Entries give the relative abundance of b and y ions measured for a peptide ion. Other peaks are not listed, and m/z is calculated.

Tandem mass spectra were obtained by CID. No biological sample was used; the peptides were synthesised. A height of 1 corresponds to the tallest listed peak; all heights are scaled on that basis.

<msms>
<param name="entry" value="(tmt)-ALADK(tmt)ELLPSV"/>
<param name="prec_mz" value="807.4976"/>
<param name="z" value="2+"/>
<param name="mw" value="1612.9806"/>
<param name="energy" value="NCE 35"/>
<mz>302.1711 414.2914 485.3285 543.8316 600.3555 600.8555 657.3818 705.4421 748.9581 1014.6396 1086.6559 1199.7400 1200.7037 1312.8241 1313.7878</mz>
<intensity>0.03 0.01 0.01 0.10 0.31 0.11 1.00 0.04 0.04 0.06 0.01 0.03 0.02 0.09 0.05</intensity>
<annotation>"y3" "b2" "b3" "b6 2+" "b4" "y9 2+" "y6" "b9 2+" "b10 2+" "y7" "b6" "b7" "y9" "b8" "y10"</annotation>
</msms>

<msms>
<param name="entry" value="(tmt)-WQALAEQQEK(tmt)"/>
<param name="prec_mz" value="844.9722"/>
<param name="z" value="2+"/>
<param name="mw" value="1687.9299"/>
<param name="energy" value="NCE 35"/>
<mz>376.2757 416.2495 505.3183 544.3081 615.3452 633.3769 637.3511 728.4293 761.4355 799.4664 890.4781 928.5090 961.5152 1056.5675 1074.5992 1145.6364 1184.6261 1273.6949 1313.6687</mz>
<intensity>0.37 0.35 0.17 0.59 0.74 0.23 0.01 0.76 0.42 0.51 0.51 0.56 1.00 0.30 0.56 0.64 0.19 0.41 0.33</intensity>
<annotation>"y1" "b1" "y2" "b2" "b3" "y3" "y9 2+" "b4" "y4" "b5" "y5" "b6" "y6" "b7" "y7" "y8" "b8" "y9" "b9"</annotation>
</msms>

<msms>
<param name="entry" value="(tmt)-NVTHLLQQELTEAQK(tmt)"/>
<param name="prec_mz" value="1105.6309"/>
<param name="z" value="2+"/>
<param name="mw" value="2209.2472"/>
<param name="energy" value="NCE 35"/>
<mz>344.2131 376.2757 443.2816 504.3343 544.3292 575.3714 582.3403 646.8616 652.3564 681.3881 703.4037 704.4140 753.9275 765.4404 794.4722 805.4617 818.4488 833.9699 853.9673 884.4938 907.5563 917.9966 918.5458 934.0280 1035.6149 1047.5884 1163.6735 1175.6470 1292.7161 1303.7056 1405.8000 1416.7896 1506.8478 1529.8737 1635.8904 1666.9325 1706.9275 1767.9802 1834.9861 1867.0486</mz>
<intensity>0.21 0.23 0.30 0.24 0.45 0.65 0.03 0.04 0.02 0.81 0.05 0.29 0.01 0.01 0.95 0.48 0.06 0.05 0.04 0.05 0.72 0.04 0.59 0.05 0.56 0.53 0.31 0.49 0.45 0.61 0.27 1.00 0.06 0.51 0.24 0.39 0.14 0.26 0.19 0.05</intensity>
<annotation>"b1" "y1" "b2" "y2" "b3" "y3" "b8 2+" "b9 2+" "y9 2+" "b4" "b10 2+" "y4" "b11 2+" "y11 2+" "b5" "y5" "b12 2+" "y12 2+" "b13 2+" "y13 2+" "b6" "b14 2+" "y6" "y14 2+" "b7" "y7" "b8" "y8" "b9" "y9" "b10" "y10" "b11" "y11" "b12" "y12" "b13" "y13" "b14" "y14"</annotation>
</msms>

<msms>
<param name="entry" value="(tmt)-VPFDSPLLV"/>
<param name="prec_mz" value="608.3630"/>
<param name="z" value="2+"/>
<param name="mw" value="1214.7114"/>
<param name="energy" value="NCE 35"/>
<mz>231.1703 329.2386 441.3072 573.3598 775.4188 887.4873 985.5556</mz>
<intensity>0.10 0.40 0.30 0.10 0.40 0.30 1.00</intensity>
<annotation>"y2" "b1" "y4" "b3" "b5" "y8" "b7"</annotation>
</msms>

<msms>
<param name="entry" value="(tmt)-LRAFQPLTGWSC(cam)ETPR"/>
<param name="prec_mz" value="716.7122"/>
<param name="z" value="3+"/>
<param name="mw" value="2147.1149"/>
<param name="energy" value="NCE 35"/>
<mz>250.1813 272.1717 285.6999 331.6500 343.2543 359.2341 373.2194 375.1660 423.2634 468.2056 471.7898 499.3554 502.2620 528.3318 547.2402 570.3925 578.8557 607.3664 652.3086 662.2927 700.4060 743.9221 749.3246 823.9374 825.3907 845.5195 888.4587 903.4412 935.4040 938.9825 942.5723 987.5089 992.4254 1055.6564 1093.4731 1156.7040 1206.5571 1213.7255 1303.6100 1399.8048 1486.8368 1578.7369</mz>
<intensity>0.07 0.14 0.03 0.02 0.05 0.11 0.25 0.01 0.61 0.02 0.90 0.03 0.10 1.00 0.05 0.16 0.59 0.50 0.15 0.24 0.40 0.26 0.70 0.13 0.04 0.60 0.69 0.10 0.29 0.36 0.02 0.20 0.73 0.16 0.78 0.07 0.08 0.10 0.22 0.02 0.01 0.01</intensity>
<annotation>"b2 2+" "y2" "b3 2+" "y5 2+" "b1" "b4 2+" "y3" "y6 2+" "b5 2+" "y7 2+" "b6 2+" "b2" "y4" "b7 2+" "y9 2+" "b3" "b8 2+" "b9 2+" "y11 2+" "y5" "b10 2+" "b11 2+" "y6" "b12 2+" "y14 2+" "b5" "b13 2+" "y15 2+" "y7" "b14 2+" "b6" "b15 2+" "y8" "b7" "y9" "b8" "y10" "b9" "y11" "b10" "b11" "y13"</annotation>
</msms>

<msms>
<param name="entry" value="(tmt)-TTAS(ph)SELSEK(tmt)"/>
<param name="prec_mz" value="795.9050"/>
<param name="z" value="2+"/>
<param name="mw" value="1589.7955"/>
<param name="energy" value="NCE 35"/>
<mz>331.2179 376.2757 432.2656 461.2581 503.3027 505.3183 580.2759 592.3503 670.3010 705.4344 757.3331 834.4770 886.3757 921.5090 999.4597 1086.4917 1088.5074 1159.5446 1215.5343 1260.5922</mz>
<intensity>0.18 0.40 0.12 0.01 0.21 0.17 0.04 0.39 0.08 0.42 0.15 0.21 0.18 1.00 0.19 0.03 0.15 0.04 0.16 0.07</intensity>
<annotation>"b1" "y1" "b2" "y6 2+" "b3" "y2" "y8 2+" "y3" "b4" "y4" "b5" "y5" "b6" "y6" "b7" "b8" "y7" "y8" "b9" "y9"</annotation>
</msms>

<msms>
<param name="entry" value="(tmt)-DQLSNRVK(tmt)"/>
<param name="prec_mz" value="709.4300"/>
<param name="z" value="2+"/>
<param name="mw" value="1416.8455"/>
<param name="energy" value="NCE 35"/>
<mz>345.1971 373.2477 376.2757 472.2616 473.2557 475.3441 537.3351 586.3398 631.4453 673.3718 787.4147 832.5202 943.5159 945.6043 1042.5842 1073.6628</mz>
<intensity>1.00 0.02 0.88 0.05 0.32 0.05 0.05 0.24 0.33 0.27 0.05 0.17 0.06 0.15 0.30 0.44</intensity>
<annotation>"b1" "y4 2+" "y1" "b6 2+" "b2" "y2" "y7 2+" "b3" "y3" "b4" "b5" "y5" "b6" "y6" "b7" "y7"</annotation>
</msms>

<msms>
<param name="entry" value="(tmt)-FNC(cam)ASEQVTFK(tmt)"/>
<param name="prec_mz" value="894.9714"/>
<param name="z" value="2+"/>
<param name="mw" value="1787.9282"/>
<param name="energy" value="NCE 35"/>
<mz>376.2757 377.2386 490.7843 491.2816 523.3442 624.3918 649.8342 651.3122 722.3493 723.4603 809.3813 851.5188 938.4240 980.5614 1066.4825 1067.5934 1138.6306 1165.5509 1266.5986 1298.6613 1412.7041 1413.6670</mz>
<intensity>0.40 0.19 0.02 0.18 0.39 1.00 0.03 0.31 0.36 0.40 0.29 0.43 0.50 0.23 0.77 0.62 0.31 0.71 0.34 0.23 0.39 0.21</intensity>
<annotation>"y1" "b1" "y6 2+" "b2" "y2" "y3" "y9 2+" "b3" "b4" "y4" "b5" "y5" "b6" "y6" "b7" "y7" "y8" "b8" "b9" "y9" "y10" "b10"</annotation>
</msms>

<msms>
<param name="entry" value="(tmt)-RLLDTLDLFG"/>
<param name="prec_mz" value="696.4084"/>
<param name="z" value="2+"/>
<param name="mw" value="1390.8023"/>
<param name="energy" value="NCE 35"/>
<mz>414.7607 471.3027 528.8162 585.3582 612.4395 658.8924 665.3505 727.4664 941.5981 1056.6251 1169.7091</mz>
<intensity>0.02 0.02 1.00 0.37 0.01 0.34 0.02 0.09 0.02 0.05 0.06</intensity>
<annotation>"b5 2+" "b6 2+" "b7 2+" "b8 2+" "b3" "b9 2+" "y6" "b4" "b6" "b7" "b8"</annotation>
</msms>

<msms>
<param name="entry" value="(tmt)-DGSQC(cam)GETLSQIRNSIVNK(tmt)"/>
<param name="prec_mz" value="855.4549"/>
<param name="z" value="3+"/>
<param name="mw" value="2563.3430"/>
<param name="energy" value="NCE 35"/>
<mz>345.1971 376.2757 402.2186 452.2767 489.2506 490.3187 530.3273 586.8693 589.3871 617.3092 694.4146 702.4711 750.9566 777.3398 789.5032 801.4805 831.4094 834.3613 866.0018 888.4308 894.5125 903.5461 931.9468 963.4039 974.5278 988.4889 1038.5571 1059.6472 1064.4517 1082.0731 1095.0446 1110.5839 1172.7313 1177.5356 1264.5677 1392.6262 1505.7103</mz>
<intensity>0.07 0.13 0.01 0.02 0.03 0.04 0.02 0.06 0.07 0.07 0.05 0.06 0.07 0.09 0.20 0.44 0.18 1.00 0.02 0.09 0.06 0.13 0.05 0.11 0.08 0.06 0.07 0.03 0.03 0.06 0.07 0.11 0.03 0.06 0.02 0.02 0.01</intensity>
<annotation>"b1" "y1" "b2" "y6 2+" "b3" "y2" "y7 2+" "y8 2+" "y3" "b4" "y10 2+" "y4" "y11 2+" "b5" "y5" "y12 2+" "b13 2+" "b6" "y13 2+" "b14 2+" "y14 2+" "y6" "b15 2+" "b7" "y15 2+" "b16 2+" "y16 2+" "y7" "b8" "y17 2+" "b18 2+" "y18 2+" "y8" "b9" "b10" "b11" "b12"</annotation>
</msms>

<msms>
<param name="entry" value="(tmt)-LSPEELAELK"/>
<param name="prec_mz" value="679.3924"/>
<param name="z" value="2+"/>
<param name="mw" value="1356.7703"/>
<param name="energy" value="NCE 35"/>
<mz>260.1969 287.1840 343.2543 389.2395 430.2863 460.2766 508.2690 527.3391 573.3607 656.3817 702.4033 785.4243 898.5083 928.4986 969.5454 1015.5306 1098.5880 1211.6721</mz>
<intensity>0.18 0.04 0.17 0.06 0.09 0.07 0.01 0.08 0.11 0.73 0.07 0.54 0.29 0.05 0.33 0.15 1.00 0.34</intensity>
<annotation>"y2" "y5 2+" "b1" "y3" "b2" "y4" "y9 2+" "b3" "y5" "b4" "y6" "b5" "b6" "y8" "b7" "y9" "b8" "b9"</annotation>
</msms>

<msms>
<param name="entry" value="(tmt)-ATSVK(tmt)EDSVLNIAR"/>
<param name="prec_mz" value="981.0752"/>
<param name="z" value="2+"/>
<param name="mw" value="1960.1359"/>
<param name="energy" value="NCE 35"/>
<mz>301.2073 359.2401 402.2550 473.2831 489.2870 586.3671 588.3555 595.3451 638.8611 685.4355 687.4011 688.3953 736.9354 744.9373 772.4676 780.4514 801.9588 830.9752 858.5009 887.4945 894.0194 945.6133 1016.5371 1074.6559 1189.6829 1276.7148 1373.7950 1375.7833 1472.8634 1488.8674 1559.8954 1602.9103 1660.9431 1715.9944 1787.0315</mz>
<intensity>0.03 0.02 0.03 0.03 0.04 0.05 0.04 0.10 0.04 0.03 0.05 0.02 0.05 0.04 1.00 0.07 0.28 0.16 0.18 0.22 0.29 0.08 0.06 0.11 0.84 0.03 0.12 0.05 0.05 0.07 0.06 0.04 0.08 0.05 0.18</intensity>
<annotation>"b1" "y3" "b2" "y4" "b3" "y5" "b4" "b7 2+" "b8 2+" "y6" "y10 2+" "b9 2+" "y11 2+" "b10 2+" "y7" "y12 2+" "b11 2+" "y13 2+" "b12 2+" "y8" "b13 2+" "b5" "y9" "b6" "b7" "b8" "y10" "b9" "y11" "b10" "y12" "b11" "y13" "b12" "b13"</annotation>
</msms>